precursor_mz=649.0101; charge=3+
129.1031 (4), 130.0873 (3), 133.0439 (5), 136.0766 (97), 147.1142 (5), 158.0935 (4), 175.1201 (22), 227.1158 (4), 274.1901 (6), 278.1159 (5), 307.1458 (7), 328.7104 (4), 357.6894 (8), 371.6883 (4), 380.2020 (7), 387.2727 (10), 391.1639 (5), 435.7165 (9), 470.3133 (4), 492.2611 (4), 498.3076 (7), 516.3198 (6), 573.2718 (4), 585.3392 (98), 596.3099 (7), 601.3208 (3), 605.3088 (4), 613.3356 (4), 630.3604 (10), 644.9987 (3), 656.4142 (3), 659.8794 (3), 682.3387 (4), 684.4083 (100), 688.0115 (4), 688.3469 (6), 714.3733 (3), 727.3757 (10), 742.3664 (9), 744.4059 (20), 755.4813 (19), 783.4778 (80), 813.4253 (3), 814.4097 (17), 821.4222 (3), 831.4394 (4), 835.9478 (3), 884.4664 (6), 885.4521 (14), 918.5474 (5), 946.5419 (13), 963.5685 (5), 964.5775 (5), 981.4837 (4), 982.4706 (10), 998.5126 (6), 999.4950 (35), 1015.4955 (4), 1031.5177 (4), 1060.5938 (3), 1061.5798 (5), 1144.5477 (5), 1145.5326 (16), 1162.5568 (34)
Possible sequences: no reliable match
Measured neutral mass: 1944.008 Da

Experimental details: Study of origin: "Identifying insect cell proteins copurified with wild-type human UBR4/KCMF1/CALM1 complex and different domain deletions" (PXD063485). This one is from Trichoplusia ni. Human UBR4/KCMF1/CALM1 E4 ubiquitin ligase complexes (wild type and deletions of the KCMF1 ZZ-DZB domain, the UBR4 BS2 domain or the UBR4 UBL domain) were purified from insect cells. LC-MS identified insect proteins that copurify with the complexes, looking for proteins lost on domain deletion. Digests with three proteases were used to map the native N-termini of the copurified proteins. Each run is a combined search result covering several complex variants. Experimental condition: strain: High Five cells; material: purified recombinant human UBR4/KCMF1/CALM1 complex with copurified insect proteins; extract: HisTrap affinity and size-exclusion purification. The digestion used trypsin. Fragmentation by HCD; spectra measured on Orbitrap Exploris 480.